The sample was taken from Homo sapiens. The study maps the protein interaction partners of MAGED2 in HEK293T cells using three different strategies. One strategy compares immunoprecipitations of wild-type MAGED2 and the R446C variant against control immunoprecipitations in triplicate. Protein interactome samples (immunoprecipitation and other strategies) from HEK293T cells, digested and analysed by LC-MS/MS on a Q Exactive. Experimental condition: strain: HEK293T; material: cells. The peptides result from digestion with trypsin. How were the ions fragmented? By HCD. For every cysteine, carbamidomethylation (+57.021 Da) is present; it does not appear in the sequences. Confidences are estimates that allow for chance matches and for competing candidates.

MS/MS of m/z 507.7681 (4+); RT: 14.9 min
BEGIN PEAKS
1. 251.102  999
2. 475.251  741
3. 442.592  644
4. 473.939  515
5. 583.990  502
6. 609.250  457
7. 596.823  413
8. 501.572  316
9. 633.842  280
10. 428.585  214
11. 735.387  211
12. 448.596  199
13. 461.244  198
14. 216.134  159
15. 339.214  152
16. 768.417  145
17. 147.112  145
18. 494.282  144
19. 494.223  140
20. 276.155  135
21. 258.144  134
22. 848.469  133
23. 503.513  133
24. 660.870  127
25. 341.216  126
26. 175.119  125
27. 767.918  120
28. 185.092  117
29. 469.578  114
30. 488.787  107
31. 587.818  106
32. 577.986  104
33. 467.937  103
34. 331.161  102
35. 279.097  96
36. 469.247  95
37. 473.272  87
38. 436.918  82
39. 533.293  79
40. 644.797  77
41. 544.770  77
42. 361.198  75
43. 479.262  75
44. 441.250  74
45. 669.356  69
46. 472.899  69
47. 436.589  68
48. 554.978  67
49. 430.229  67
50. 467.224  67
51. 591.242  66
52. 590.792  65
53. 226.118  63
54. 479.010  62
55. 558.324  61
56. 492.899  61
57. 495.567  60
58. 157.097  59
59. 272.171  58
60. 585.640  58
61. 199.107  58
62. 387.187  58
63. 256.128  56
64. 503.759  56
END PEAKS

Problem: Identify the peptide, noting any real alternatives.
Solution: DYSKDVKSEKLTTKEEK (0.99)

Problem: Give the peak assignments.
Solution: 147.112 -> y1, 276.155 -> y2, 533.293 -> y4, 735.387 -> y6, 848.469 -> y7, 488.787 -> y8^2, 596.823 -> y10^2, 660.870 -> y11^2, 473.939 -> y12^3, 767.918 -> y13^2, 554.978 -> y14^3, 583.990 -> y15^3, 479.010 -> y16^4, 279.097 -> b2, 494.223 -> b4, 609.250 -> b5, 590.792 -> b10^2, 258.144 -> y2-H2O, 387.187 -> y3-H2O, 587.818 -> y10-H2O^2, 591.242 -> b5-H2O, 251.102 -> a2, 503.513 -> prec-NH3^4, 216.134 -> internal SK, 331.161 -> internal SKD, 430.229 -> internal SKDV, 473.272 -> internal KSEK, 479.262 -> y16^4 iso1, 503.759 -> prec-NH3^4 iso1, 768.417 -> y13^2 iso1